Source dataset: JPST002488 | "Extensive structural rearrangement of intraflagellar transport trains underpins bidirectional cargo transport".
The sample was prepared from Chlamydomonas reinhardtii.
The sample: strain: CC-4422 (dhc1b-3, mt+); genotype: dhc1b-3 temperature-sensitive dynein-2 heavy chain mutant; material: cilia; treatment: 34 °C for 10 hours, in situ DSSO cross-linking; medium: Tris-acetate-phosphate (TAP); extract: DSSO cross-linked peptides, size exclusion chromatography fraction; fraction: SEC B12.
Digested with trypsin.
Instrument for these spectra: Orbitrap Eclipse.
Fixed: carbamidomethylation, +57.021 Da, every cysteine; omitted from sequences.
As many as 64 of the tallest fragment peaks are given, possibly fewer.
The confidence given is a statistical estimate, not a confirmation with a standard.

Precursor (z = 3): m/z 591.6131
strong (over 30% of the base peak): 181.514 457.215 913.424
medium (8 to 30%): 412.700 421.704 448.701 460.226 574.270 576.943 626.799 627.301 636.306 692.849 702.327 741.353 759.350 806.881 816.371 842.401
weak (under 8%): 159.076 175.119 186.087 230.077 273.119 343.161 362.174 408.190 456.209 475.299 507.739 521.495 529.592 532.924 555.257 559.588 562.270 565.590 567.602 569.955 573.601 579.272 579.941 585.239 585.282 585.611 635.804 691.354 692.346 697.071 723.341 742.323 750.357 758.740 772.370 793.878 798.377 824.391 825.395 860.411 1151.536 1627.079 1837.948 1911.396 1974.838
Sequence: QSIGGGASTTPGGGANGGGGGR
Certainty: strong
Chemical formula: C68H113N27O29
Calculated mass: 1771.8198 Da
Observed mass: 1771.817 Da
Order taken from the database: Q1-T9, G14-A15
Peak labels:
175.12,y1
460.23,y6
574.27,y7
702.33,y9
816.37,y11
913.42,y12
457.22,y12^2
507.74,y13^2
860.41,b10
448.70,y12-NH3^2
741.35,b9-H2O
842.40,b10-H2O
585.61,parent-H2O^3
159.08,internal AS
186.09,internal AN
273.12,internal GGAS